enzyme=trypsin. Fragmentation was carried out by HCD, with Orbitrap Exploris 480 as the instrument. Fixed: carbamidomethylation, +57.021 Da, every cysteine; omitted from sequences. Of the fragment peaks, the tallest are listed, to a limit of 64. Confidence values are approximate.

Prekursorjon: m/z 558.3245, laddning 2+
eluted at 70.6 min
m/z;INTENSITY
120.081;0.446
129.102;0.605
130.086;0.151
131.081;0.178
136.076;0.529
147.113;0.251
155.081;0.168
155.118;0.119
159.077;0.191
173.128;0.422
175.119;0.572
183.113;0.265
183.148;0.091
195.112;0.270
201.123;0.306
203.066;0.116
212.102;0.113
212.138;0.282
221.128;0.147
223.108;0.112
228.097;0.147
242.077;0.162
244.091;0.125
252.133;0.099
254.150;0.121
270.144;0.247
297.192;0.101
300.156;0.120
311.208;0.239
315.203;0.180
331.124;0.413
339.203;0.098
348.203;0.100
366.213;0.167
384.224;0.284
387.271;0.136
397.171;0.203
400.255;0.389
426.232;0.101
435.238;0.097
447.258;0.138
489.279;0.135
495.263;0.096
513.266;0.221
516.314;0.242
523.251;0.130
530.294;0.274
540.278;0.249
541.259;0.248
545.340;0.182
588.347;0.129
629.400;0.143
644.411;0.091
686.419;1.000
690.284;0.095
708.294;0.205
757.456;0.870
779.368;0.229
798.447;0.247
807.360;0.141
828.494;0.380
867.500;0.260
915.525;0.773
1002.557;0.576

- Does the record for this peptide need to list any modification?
  No, none to report.

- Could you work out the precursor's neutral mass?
  Using (m/z − 1.00728) × 2, the mass is 1114.634 Da.

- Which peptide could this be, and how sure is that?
  LSSAAGLELVR
Confidence in the match: 99%

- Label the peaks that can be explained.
  686.42 = y6+, 757.46 = y7+, 915.53 = y9+, 1002.56 = y10+, 175.12 = y1+, 173.13 = a2+, 828.49 = y8+, 201.12 = b2+, 183.11 = b2-H2O+, 270.14 = b3-H2O+, 516.31 = y4+, 315.20 = y5++, 629.40 = y5+, 387.27 = y3+, 300.16 = internal GLE

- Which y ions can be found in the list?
  y1, y3, y4, y5, y6, y7, y8, y9 and y10.

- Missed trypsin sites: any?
  No missed sites.